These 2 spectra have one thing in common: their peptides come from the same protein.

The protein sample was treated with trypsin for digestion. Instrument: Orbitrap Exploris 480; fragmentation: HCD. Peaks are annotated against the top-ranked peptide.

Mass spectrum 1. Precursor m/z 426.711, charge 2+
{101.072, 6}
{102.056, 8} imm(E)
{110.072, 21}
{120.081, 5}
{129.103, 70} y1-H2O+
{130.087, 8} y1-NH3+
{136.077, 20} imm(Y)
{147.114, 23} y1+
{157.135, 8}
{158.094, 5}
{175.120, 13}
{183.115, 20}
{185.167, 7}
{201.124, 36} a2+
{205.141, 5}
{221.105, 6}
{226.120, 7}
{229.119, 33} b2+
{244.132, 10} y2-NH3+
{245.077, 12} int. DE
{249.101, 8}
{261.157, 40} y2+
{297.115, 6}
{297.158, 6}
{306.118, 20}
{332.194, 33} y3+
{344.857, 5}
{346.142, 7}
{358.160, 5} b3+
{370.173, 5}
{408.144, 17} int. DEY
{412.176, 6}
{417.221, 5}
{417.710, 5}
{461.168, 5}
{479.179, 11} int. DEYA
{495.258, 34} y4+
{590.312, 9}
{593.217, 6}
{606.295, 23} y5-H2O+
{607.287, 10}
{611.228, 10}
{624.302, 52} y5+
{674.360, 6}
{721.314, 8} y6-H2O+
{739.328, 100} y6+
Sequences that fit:
1. LDEYANK [99%]

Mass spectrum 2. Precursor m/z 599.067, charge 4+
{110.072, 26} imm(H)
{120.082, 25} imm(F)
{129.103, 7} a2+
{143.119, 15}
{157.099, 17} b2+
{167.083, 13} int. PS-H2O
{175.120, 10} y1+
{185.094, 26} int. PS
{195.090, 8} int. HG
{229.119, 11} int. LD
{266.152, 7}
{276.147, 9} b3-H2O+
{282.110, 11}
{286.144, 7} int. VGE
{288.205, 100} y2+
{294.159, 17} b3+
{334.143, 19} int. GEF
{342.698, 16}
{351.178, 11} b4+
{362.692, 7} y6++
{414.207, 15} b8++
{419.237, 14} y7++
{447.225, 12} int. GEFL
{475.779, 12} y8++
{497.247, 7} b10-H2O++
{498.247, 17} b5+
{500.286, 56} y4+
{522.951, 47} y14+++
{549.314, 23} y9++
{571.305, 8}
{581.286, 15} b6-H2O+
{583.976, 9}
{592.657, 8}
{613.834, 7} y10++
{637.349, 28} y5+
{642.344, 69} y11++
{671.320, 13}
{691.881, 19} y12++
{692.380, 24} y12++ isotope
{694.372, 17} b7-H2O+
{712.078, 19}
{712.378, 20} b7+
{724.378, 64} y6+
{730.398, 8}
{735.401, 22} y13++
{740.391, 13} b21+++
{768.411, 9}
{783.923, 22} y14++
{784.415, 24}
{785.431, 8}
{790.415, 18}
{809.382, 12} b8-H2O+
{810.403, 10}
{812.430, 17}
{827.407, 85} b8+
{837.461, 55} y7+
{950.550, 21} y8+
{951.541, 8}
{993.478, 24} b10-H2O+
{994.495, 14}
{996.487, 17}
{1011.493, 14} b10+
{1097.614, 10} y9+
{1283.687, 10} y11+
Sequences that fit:
1. GVHGFTLDPSVGEFLLSHPDIR [99%]

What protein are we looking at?
Fructose-1,6-bisphosphatase class 1 (fbp, A0A4P6HQT0, Solidesulfovibrio carbinolicus).

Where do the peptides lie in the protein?
LDEYANK (67-73), GVHGFTLDPSVGEFLLSHPDIR (176-197).

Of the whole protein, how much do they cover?
29 of 337 residues, which is 9%.